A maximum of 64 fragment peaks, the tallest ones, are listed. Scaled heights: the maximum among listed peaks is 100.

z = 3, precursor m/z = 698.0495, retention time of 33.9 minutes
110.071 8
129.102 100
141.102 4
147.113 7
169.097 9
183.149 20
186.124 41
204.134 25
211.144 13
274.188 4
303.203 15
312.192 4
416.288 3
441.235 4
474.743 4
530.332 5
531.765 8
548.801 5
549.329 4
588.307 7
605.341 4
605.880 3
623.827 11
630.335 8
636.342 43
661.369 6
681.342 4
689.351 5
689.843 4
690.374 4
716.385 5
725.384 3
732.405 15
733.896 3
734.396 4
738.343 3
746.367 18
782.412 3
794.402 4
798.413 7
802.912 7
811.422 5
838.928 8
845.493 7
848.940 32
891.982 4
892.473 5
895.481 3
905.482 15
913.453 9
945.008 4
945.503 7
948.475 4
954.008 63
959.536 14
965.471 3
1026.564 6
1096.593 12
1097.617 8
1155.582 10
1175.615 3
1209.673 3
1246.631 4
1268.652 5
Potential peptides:
1. GKPLTEQELHNLAMNIVGK (prob. 99%)
Modified residues: none | Calculated monoisotopic mass: 2091.1147 Da | Mass error: +5.7 ppm | Intensity explained: 74% | Cleavages seen: 16 of 18 | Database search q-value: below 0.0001 | Residues whose order the peaks leave open: G1-K2, Q7-E8
Marked peaks: 110.071: immonium H, 129.102: y1-H2O, 147.113: y1, 169.097: b2-NH3, 183.149: int PL-CO, 186.124: b2, 204.134: y2, 211.144: int PL, 303.203: y3, 312.192: int PLT, 416.288: y4, 441.235: int PLTE, 530.332: y5, 548.801: y10 2+, 605.341: y11 2+, 636.342: y17 3+, 661.369: y6, 716.385: b13 2+, 725.384: y13-NH3 2+, 732.405: y7, 733.896: y13 2+, 734.396: y13 2+ isotope, 798.413: y14 2+, 838.928: b15 2+, 845.493: y8, 848.940: y15 2+, 905.482: y16 2+, 945.008: b17 2+, 945.503: y17-NH3 2+, 954.008: y17 2+, 959.536: y9, 1096.593: y10, 1209.673: y11

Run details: Species listed for the study: Cellulophaga lytica and Pseudosulfitobacter pseudonitzschiae. Sample details: material: cells from agar colonies; medium: RMAR agar (1.2% agar). Protease: trypsin. The peptide ions were fragmented by HCD; the mass spectrometer was Orbitrap Exploris 480.